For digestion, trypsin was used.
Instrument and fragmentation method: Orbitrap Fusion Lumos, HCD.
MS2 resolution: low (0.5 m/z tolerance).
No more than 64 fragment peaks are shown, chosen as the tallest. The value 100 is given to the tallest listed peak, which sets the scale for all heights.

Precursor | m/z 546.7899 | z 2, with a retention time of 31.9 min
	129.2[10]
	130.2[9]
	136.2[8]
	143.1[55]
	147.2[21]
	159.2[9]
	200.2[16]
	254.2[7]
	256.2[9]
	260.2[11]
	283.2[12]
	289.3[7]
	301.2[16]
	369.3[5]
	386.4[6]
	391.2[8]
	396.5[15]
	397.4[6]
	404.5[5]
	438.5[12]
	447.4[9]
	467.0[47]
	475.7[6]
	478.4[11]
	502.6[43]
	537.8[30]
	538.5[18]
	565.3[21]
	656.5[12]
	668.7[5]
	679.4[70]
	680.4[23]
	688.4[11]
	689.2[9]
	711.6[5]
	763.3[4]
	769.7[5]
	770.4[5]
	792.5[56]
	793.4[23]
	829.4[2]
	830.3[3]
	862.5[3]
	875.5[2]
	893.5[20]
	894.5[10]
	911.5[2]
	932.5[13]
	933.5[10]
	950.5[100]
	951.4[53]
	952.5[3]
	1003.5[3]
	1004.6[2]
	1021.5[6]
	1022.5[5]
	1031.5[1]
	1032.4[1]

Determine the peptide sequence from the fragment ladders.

Taking the precursor at m/z 546.7899 with its charge of 2+, we get a neutral mass of 1091.565 Da.

y ladder (C-terminus first), start = water + proton (19.018):
y1 147.2: +128.2 = K/Q
y2 260.2: +113.0 = L/I
y3 391.2: +131.0 = M
y4 478.4: +87.2 = S
y5 565.3: +86.9 = S
y6 679.4: +114.1 = N
y7 792.5: +113.1 = L/I
y8 893.5: +101.0 = T
y9 950.5: +57.0 = G
y10 1021.5: +71.0 = A
Step from the final y ion to the whole peptide (MH+): 71.1 = A

b ions in order from the N-terminus, measured from a proton (1.007):
b2 143.1: +142.1 = a mass that would fit A + A
b3 200.2: +57.1 = G
b4 301.2: +101.0 = T

The sequence assigned to this spectrum is AAGTLNSSMLK, and its computed mass is 1091.564 Da. The masses do not tell L from I or K from Q, so that choice is not read from the ladders.

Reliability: firm
Labelled peaks:
147.2 → y_1
260.2 → y_2
391.2 → y_3
478.4 → y_4
565.3 → y_5
679.4 → y_6
792.5 → y_7
893.5 → y_8
447.4 → y_8^2
950.5 → y_9
1021.5 → y_10
143.1 → b_2
200.2 → b_3
301.2 → b_4
129.2 → y_1-H2O
875.5 → y_8-H2O
438.5 → y_8-H2O^2
932.5 → y_9-H2O
467.0 → y_9-H2O^2
1003.5 → y_10-H2O
502.6 → y_10-H2O^2
283.2 → b_4-H2O
386.4 → a_5
537.8 → precursor-H2O^2
680.4 → y_6+i
793.4 → y_7+i
894.5 → y_8+i
951.4 → y_9+i